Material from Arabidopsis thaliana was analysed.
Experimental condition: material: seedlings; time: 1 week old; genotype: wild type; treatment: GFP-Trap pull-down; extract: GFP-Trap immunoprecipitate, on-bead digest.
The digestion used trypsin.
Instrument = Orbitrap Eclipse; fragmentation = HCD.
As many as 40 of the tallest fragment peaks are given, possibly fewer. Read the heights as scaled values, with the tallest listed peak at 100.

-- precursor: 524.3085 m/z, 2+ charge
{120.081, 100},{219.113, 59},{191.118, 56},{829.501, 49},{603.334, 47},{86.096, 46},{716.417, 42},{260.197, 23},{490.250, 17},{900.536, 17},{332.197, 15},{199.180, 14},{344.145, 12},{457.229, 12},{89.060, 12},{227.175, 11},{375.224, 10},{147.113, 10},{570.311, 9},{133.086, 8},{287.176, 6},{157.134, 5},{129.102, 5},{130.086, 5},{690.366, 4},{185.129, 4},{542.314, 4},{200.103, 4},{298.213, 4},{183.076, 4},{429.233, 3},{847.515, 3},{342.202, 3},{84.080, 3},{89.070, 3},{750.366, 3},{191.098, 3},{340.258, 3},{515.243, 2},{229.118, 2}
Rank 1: FALLLDDLK
Match probability: 0.99
Other candidates: nothing close
Chemical formula: C50H82N10O14
Precursor mass error: +1.2 ppm
Explained intensity: 89%
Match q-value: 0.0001
Labelled peaks:
120.08 immonium F
219.11 b2
191.12 a2
829.50 y7
603.33 y5
86.10 immonium L/I
716.42 y6
260.20 y2
490.25 y4
900.54 y8
332.20 b3
199.18 LL-CO internal
344.15 LDD internal
457.23 LLDD internal
227.18 LL internal
375.22 y3
147.11 y1
157.13 AL-CO internal
129.10 y1-H2O
130.09 y1-NH3
185.13 AL internal
298.21 ALL internal
342.20 LLD internal
84.08 immonium K-NH3
340.26 LLL internal
229.12 LD internal